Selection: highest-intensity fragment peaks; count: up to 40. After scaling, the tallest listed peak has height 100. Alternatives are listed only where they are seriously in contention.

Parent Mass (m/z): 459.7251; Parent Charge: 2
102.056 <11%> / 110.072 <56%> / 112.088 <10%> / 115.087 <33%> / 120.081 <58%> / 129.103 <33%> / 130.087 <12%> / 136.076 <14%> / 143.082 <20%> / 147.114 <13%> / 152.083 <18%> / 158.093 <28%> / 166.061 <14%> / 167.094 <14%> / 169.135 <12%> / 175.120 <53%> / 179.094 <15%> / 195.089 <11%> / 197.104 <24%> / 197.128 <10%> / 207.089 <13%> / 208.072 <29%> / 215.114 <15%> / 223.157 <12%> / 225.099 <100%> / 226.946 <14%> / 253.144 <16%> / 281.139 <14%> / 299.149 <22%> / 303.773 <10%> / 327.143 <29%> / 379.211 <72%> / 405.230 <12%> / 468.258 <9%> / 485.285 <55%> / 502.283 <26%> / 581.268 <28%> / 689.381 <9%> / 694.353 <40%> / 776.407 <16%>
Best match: SHLSDFGR
Chance of being right: 0.98
Modifications: none
Molecular formula: C39H59N13O13
Calculated mass: 917.4355 Da
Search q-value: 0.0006
Organism: Drosophila melanogaster
Residues whose order the peaks leave open: S1-H2, S4-D5, F6-G7
Matched peaks:
102.056 <11%> "unknown" / 110.072 <56%> "imm. H" / 112.088 <10%> "imm. R-NH3" / 115.087 <33%> "unknown" / 120.081 <58%> "imm. F" / 129.103 <33%> "unknown" / 130.087 <12%> "unknown" / 136.076 <14%> "unknown" / 143.082 <20%> "unknown" / 147.114 <13%> "unknown" / 152.083 <18%> "unknown" / 158.093 <28%> "y1-NH3" / 166.061 <14%> "unknown" / 167.094 <14%> "unknown" / 169.135 <12%> "unknown" / 175.120 <53%> "y1" / 179.094 <15%> "unknown" / 195.089 <11%> "unknown" / 197.104 <24%> "a2" / 197.128 <10%> "unknown" / 207.089 <13%> "b2-H2O" / 208.072 <29%> "unknown" / 215.114 <15%> "y2-NH3" / 223.157 <12%> "unknown" / 225.099 <100%> "b2" / 226.946 <14%> "unknown" / 253.144 <16%> "unknown" / 281.139 <14%> "unknown" / 299.149 <22%> "unknown" / 303.773 <10%> "unknown" / 327.143 <29%> "unknown" / 379.211 <72%> "y3" / 405.230 <12%> "unknown" / 468.258 <9%> "unknown" / 485.285 <55%> "unknown" / 502.283 <26%> "unknown" / 581.268 <28%> "y5" / 689.381 <9%> "unknown" / 694.353 <40%> "y6" / 776.407 <16%> "unknown"

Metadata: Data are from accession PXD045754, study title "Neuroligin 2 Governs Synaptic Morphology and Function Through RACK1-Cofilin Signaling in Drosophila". Sampled organism(s): Drosophila melanogaster. Experimental condition: extract: affinity pull-down. Proteins were cut into peptides with trypsin. MS instrument: Q Exactive | fragmentation: HCD.